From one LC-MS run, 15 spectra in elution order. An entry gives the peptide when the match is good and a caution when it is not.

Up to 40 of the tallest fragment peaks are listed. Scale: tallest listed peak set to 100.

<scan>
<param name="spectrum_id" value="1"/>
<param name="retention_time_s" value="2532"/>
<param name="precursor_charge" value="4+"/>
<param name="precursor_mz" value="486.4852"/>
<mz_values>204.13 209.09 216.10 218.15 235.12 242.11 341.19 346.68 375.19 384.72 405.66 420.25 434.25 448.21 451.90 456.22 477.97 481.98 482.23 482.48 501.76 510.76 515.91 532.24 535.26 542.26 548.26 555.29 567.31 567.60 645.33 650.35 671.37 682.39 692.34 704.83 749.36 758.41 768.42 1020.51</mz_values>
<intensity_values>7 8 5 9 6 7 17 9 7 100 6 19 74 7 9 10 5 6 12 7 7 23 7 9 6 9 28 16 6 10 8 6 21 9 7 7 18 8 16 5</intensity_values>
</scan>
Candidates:
  NK[+58.0055]PHC[+58.0055]NIGTIGHVDHGK: 35%
Interpreted peaks:
- 204.13: y2
- 341.19: y3
- 456.22: y4
- 555.29: y5
- 692.34: y6
- 346.68: y6++
- 749.36: y7
- 375.19: y7++
- 1020.51: y10
- 510.76: y10++
- 567.31: y11++
- 704.83: y13++
- 515.91: y14+++
- 548.26: y15+++
- 535.26: b4
- 405.66: b6++
- 501.76: y10-H2O++
- 481.98: precursor-H2O++++
- 482.23: precursor-H2O++++ M+1

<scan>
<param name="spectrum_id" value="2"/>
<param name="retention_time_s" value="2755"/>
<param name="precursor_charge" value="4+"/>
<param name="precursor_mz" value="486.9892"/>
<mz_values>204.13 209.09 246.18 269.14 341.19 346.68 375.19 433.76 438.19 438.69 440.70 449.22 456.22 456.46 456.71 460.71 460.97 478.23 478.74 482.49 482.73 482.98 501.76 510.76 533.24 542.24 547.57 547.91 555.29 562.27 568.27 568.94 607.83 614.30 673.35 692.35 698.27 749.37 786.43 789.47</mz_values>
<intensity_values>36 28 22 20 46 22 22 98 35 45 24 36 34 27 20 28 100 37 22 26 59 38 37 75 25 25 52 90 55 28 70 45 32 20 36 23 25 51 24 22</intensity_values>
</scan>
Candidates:
  NK[+58.0055]VHC[+58.0055]NIGTIGHVDHGK: 35%
Interpreted peaks:
- 204.13: y2
- 341.19: y3
- 456.22: y4
- 555.29: y5
- 692.35: y6
- 346.68: y6++
- 749.37: y7
- 375.19: y7++
- 510.76: y10++
- 269.14: b4++
- 542.24: b9++
- 501.76: y10-H2O++
- 533.24: b9-H2O++
- 482.49: precursor-H2O++++
- 482.73: precursor-NH3++++
- 482.98: precursor-NH3++++ M+1

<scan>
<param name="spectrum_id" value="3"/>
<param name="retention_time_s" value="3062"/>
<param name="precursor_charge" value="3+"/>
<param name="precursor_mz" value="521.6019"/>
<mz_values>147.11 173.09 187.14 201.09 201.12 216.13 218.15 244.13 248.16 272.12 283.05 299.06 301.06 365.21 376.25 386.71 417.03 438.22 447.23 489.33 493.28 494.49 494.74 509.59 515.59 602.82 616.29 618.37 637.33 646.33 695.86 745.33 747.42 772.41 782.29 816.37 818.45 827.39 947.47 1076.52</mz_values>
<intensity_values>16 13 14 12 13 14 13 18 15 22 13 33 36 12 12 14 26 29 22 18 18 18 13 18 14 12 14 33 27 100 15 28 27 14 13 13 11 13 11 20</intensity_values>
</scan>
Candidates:
  [Formyl]-SGVSKEEAEELKTK: 80%
  S[Formyl]GVSKEEAEELKTK: 10%
Source protein: Large ribosomal subunit protein bL12 (rplL, C0DBQ6)
Species: [Clostridium] asparagiforme
Interpreted peaks, taking the likeliest candidate:
- 147.11: y1
- 248.16: y2
- 376.25: y3
- 489.33: y4
- 618.37: y5
- 747.42: y6
- 818.45: y7
- 1076.52: y9
- 602.82: y10++
- 646.33: y11++
- 695.86: y12++
- 272.12: b3
- 244.13: b5++
- 616.29: b6
- 745.33: b7
- 816.37: b8
- 365.21: y6-H2O++
- 637.33: y11-H2O++
- 515.59: precursor-H2O+++
- 173.09: int(EA-CO)
- 201.09: int(EA)
- 216.13: int(SK)

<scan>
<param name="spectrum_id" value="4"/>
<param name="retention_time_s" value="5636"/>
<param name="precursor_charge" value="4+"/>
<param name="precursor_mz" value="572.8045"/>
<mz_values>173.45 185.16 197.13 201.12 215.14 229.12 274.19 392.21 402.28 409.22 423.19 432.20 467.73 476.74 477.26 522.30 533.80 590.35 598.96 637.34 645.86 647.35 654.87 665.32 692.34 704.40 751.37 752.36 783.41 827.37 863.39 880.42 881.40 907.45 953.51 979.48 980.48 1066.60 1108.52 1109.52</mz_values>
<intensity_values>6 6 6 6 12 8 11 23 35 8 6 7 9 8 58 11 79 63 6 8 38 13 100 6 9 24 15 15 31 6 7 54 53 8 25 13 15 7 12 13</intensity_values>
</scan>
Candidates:
  GTLHLNDEVEIIGIHEDVRK isolated at M+1: 65%
  GTLHLN[Deamidated]DEVEIIGIHEDVRK: 20%
Interpreted peaks, taking the likeliest candidate:
- 402.28: y3
- 783.41: y6
- 392.21: y6++
- 953.51: y8
- 477.26: y8++
- 1066.60: y9
- 533.80: y9++
- 590.35: y10++
- 654.87: y11++
- 704.40: y12++
- 409.22: b4
- 522.30: b5
- 751.37: b7
- 880.42: b8
- 979.48: b9
- 1108.52: b10
- 645.86: y11-H2O++
- 863.39: b8-NH3
- 432.20: b8-NH3++
- 197.13: int(TL-H2O)
- 201.12: int(EV-CO)
- 215.14: int(TL)
- 229.12: int(EV)
- 980.48: b9 M+1
- 1109.52: b10 M+1

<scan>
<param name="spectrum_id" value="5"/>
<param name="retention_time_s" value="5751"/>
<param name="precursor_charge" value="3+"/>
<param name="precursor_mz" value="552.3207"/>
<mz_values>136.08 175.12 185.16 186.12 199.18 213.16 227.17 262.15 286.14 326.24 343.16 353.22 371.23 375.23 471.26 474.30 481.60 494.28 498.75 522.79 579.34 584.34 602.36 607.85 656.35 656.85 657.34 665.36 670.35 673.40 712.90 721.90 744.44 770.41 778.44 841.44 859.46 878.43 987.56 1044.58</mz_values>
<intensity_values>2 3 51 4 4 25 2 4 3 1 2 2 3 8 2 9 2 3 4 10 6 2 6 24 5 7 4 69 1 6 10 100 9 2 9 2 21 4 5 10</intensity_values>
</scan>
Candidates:
  VILN[Deamidated]GLGKDAAQVISR: 99%
Bond coverage: 15 of 15
Interpreted peaks:
- 175.12: y1
- 262.15: y2
- 375.23: y3
- 474.30: y4
- 602.36: y5
- 673.40: y6
- 744.44: y7
- 859.46: y8
- 987.56: y9
- 494.28: y9++
- 1044.58: y10
- 522.79: y10++
- 579.34: y11++
- 607.85: y12++
- 665.36: y13++
- 721.90: y14++
- 481.60: y14+++
- 778.44: y15++
- 213.16: b2
- 326.24: b3
- 656.35: y13-H2O++
- 656.85: y13-NH3++
- 712.90: y14-H2O++
- 185.16: a2
- 186.12: int(GK)
- 199.18: int(IL-CO)
- 227.17: int(IL)
- 286.14: int(LN[Deamidated]G)
- 343.16: int(N[Deamidated]GLG)

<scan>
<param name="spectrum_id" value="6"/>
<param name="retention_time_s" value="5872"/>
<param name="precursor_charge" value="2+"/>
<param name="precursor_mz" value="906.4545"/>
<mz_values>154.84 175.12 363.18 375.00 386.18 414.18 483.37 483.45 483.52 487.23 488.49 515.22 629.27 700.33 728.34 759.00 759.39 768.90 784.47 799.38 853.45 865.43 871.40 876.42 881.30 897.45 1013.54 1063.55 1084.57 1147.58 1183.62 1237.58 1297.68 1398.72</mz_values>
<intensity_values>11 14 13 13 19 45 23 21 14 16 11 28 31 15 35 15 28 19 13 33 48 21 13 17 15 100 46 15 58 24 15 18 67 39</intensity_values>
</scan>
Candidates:
  [Formyl]-TFHTGGVAGGDITQGLPR: 35%
Interpreted peaks:
- 175.12: y1
- 784.47: y7
- 1013.54: y10
- 1084.57: y11
- 1183.62: y12
- 1297.68: y14
- 1398.72: y15
- 414.18: b3
- 515.22: b4
- 629.27: b6
- 728.34: b7
- 799.38: b8
- 759.39: y16-H2O++
- 386.18: a3
- 487.23: a4
- 897.45: precursor-H2O++

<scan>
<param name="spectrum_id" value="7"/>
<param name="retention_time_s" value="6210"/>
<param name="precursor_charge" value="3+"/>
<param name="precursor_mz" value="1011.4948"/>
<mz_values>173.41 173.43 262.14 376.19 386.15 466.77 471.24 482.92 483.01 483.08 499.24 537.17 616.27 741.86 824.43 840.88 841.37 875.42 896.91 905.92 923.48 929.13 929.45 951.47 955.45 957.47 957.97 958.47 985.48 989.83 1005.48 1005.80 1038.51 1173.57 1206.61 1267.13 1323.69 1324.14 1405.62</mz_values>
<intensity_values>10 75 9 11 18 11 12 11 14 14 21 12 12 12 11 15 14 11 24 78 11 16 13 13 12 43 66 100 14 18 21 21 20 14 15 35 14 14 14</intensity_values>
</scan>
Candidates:
  M[Oxidation]THISTGGGASLEFLEGKELPGVAAADNKD isolated at M+1: 60%
Interpreted peaks:
- 262.14: y2
- 376.19: y3
- 957.47: y10
- 1267.13: y26++
- 1323.69: y27++
- 386.15: b3
- 499.24: b4
- 471.24: a4
- 989.83: precursor-CH4SO+++
- 1005.48: precursor-NH3+++
- 958.47: y10 M+1

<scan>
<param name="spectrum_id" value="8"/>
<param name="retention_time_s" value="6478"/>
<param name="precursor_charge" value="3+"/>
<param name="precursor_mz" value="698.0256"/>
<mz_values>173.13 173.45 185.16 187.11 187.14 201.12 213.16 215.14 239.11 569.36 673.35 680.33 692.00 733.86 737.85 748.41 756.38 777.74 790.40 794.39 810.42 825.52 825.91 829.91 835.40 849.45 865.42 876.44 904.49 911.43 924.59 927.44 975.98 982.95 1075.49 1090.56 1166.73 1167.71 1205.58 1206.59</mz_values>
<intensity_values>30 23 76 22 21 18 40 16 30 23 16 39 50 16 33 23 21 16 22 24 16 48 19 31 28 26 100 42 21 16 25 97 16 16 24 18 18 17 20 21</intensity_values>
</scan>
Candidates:
  TGK[Carboxymethyl]QTVTIDGESFTFKFK: 35%
Interpreted peaks:
- 904.49: y7
- 1090.56: y9
- 1205.58: y10
- 810.42: y14++
- 673.35: b6
- 756.38: b7-H2O

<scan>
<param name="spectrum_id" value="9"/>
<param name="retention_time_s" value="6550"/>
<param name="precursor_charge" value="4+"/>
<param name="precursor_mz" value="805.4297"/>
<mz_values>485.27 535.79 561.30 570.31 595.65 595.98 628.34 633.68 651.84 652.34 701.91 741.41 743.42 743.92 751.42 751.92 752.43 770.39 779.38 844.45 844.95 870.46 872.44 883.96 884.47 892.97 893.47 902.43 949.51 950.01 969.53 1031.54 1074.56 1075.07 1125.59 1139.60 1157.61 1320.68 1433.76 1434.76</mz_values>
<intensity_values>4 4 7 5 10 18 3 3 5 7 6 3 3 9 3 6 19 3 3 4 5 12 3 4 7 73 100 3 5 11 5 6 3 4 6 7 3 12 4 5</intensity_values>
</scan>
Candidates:
  VRLSN[Deamidated]GIEVTSYIPGEGHNLQEHSVVLIR isolated at M+1: 75%
Interpreted peaks:
- 751.42: y13++
- 844.45: y15++
- 892.97: y16++
- 595.65: y16+++
- 949.51: y17++
- 1074.56: y19++
- 628.34: b6
- 870.46: b8
- 969.53: b9
- 485.27: b9++
- 535.79: b10++
- 1157.61: b11
- 1320.68: b12
- 1433.76: b13
- 883.96: y16-H2O++
- 1139.60: b11-H2O
- 570.31: b11-H2O++
- 651.84: b12-H2O++
- 595.98: y16+++ M+1
- 652.34: b12-H2O++ M+1
- 751.92: y13++ M+1
- 844.95: y15++ M+1
- 884.47: y16-H2O++ M+1
- 893.47: y16++ M+1
- 950.01: y17++ M+1
- 1434.76: b13 M+1

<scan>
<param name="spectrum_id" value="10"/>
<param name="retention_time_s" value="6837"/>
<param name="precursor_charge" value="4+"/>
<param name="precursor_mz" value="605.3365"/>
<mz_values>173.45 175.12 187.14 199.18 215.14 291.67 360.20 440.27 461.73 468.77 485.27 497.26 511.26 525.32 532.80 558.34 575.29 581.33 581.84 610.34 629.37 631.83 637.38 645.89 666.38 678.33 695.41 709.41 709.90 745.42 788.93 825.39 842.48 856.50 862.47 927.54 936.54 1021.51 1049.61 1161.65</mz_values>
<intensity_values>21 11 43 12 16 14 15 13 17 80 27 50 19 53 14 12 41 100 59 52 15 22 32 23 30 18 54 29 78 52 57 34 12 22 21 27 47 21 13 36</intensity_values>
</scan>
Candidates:
  GQK[Carboxymethyl]LPIFSASGLPHANLAAQIAR: 70%
Interpreted peaks:
- 175.12: y1
- 558.34: y5
- 629.37: y6
- 856.50: y8
- 927.54: y9
- 532.80: y10++
- 1161.65: y11
- 581.33: y11++
- 666.38: y13++
- 709.90: y14++
- 745.42: y15++
- 788.93: y16++
- 862.47: y17++
- 485.27: b4
- 291.67: b5++
- 695.41: b6
- 842.48: b7

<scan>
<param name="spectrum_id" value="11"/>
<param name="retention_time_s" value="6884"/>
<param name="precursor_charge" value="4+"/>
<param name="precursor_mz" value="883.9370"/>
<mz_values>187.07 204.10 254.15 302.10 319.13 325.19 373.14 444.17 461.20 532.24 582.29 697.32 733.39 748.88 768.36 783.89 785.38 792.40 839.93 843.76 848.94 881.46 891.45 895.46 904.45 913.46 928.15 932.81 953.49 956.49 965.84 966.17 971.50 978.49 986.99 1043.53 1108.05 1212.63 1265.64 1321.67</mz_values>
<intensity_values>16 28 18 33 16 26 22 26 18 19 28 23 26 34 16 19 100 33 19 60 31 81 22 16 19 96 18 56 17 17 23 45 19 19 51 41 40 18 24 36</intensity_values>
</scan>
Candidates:
  [Acetyl]-LGFADKM[Oxidation]THISTGGGASLEFLEGKELPGVAAADNA: 15%
  LGFADK[Acetyl]M[Oxidation]THISTGGGASLEFLEGKELPGVAAADNA: 10%
  LGFADKM[Oxidation]THISTGGGASLEFLEGK[Acetyl]ELPGVAAADNA: 10%
Interpreted peaks, taking the likeliest candidate:
- 204.10: y2
- 319.13: y3
- 461.20: y5
- 532.24: y6
- 785.38: y9
- 1212.63: y13
- 187.07: y2-NH3
- 302.10: y3-NH3
- 373.14: y4-NH3
- 444.17: y5-NH3
- 768.36: y9-NH3
- 254.15: int(PGV)
- 325.19: int(PGVA)

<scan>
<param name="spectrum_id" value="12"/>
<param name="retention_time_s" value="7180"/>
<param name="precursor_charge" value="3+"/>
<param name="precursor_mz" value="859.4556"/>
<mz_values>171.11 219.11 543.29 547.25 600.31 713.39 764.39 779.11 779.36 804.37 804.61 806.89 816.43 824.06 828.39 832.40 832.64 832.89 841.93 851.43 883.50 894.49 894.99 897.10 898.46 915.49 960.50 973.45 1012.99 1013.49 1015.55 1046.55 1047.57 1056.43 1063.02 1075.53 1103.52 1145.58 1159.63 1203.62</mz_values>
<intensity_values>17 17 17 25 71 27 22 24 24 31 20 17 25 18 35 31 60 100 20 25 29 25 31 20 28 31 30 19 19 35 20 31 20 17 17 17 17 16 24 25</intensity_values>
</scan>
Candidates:
  AVDNFQISIDKGQLYGLIGPNGAGK isolated at M+1: 90%
Bond coverage: 10 of 24
Interpreted peaks:
- 543.29: y6
- 600.31: y7
- 713.39: y8
- 883.50: y10
- 1046.55: y11
- 1159.63: y12
- 894.49: y18++
- 171.11: b2
- 547.25: b5
- 1103.52: b10
- 894.99: y18++ M+1

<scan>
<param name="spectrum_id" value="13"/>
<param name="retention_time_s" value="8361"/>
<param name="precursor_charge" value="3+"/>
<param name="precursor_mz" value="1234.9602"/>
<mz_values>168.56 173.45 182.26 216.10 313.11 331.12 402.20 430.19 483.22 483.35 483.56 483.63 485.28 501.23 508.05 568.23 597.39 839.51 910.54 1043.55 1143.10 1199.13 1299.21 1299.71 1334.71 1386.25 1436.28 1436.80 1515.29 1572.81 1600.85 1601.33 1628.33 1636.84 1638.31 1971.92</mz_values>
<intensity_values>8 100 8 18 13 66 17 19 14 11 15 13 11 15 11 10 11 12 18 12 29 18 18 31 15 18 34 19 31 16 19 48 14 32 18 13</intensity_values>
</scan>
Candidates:
  TNDVAGDGTTTATVLAQAM[Oxidation]VNEGMKN[Deamidated]LAAGANPIVLR isolated at M+1: 40%
  TNDVAGDGTTTATVLAQAM[Oxidation]VN[Deamidated]EGMKNLAAGANPIVLR isolated at M+1: 35%
  TNDVAGDGTTTATVLAQAMVNEGM[Oxidation]KNLAAGANPIVLR isolated at M+2: 5%
Interpreted peaks, taking the likeliest candidate:
- 839.51: y8
- 910.54: y9
- 1043.55: y20++
- 1143.10: y22++
- 1299.71: y25++
- 1436.28: y28++
- 1515.29: y30++
- 1572.81: y31++
- 1601.33: y32++
- 1636.84: y33++
- 216.10: b2
- 331.12: b3
- 430.19: b4
- 501.23: b5
- 1628.33: y33-NH3++
- 313.11: b3-H2O
- 483.22: b5-H2O
- 402.20: a4

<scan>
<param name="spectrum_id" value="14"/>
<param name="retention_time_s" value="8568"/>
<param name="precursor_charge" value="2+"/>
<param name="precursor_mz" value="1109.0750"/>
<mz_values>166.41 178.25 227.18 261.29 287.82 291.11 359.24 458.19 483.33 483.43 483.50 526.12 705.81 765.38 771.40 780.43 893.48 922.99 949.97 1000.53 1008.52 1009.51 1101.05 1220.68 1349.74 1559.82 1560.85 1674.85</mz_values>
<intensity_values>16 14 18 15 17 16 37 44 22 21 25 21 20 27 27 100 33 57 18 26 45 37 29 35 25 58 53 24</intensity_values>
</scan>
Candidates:
  SLGN[Deamidated]GIDPLEVIDKYGADALR: 90%
Bond coverage: 8 of 20
Interpreted peaks:
- 359.24: y3
- 765.38: y7
- 893.48: y8
- 1008.52: y9
- 1220.68: y11
- 1559.82: y14
- 780.43: y14++
- 1674.85: y15
- 922.99: y17++
- 771.40: y14-H2O++

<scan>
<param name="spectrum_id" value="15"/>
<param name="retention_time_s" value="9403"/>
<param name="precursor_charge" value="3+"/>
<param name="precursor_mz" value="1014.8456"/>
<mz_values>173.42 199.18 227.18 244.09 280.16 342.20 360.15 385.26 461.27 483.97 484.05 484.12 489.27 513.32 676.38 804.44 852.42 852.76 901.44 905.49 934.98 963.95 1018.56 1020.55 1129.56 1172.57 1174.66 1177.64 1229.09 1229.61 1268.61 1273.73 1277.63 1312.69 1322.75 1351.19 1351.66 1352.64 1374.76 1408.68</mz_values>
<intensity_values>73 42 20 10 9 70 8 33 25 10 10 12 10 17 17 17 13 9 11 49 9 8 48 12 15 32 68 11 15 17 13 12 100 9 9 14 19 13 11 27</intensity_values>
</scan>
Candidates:
  IIDFPLSNC[Carboxymethyl]INSGVDTVGVLTQYQPLR + a sodium ion in place of a proton (+21.982 Da) (site open): 40%
Interpreted peaks:
- 385.26: y3
- 513.32: y4
- 676.38: y5
- 804.44: y6
- 905.49: y7
- 1018.56: y8
- 1174.66: y10
- 1273.73: y11
- 1374.76: y12
- 934.98: y17++
- 1172.57: y21++
- 1229.09: y22++
- 1277.63: y23++
- 1408.68: y25++
- 227.18: b2
- 342.20: b3
- 489.27: b4
- 1268.61: y23-H2O++
- 199.18: a2
- 461.27: a4
- 360.15: int(DFP)

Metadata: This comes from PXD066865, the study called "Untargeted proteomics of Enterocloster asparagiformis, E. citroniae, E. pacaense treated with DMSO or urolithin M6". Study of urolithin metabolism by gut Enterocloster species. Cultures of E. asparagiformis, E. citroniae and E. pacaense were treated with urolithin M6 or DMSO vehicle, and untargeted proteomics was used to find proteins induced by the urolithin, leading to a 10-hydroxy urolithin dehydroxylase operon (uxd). Sample details: material: cell lysate; treatment: vehicle (DMSO); time: 4 h. Proteolysis was carried out with trypsin. Acquired on Orbitrap Fusion.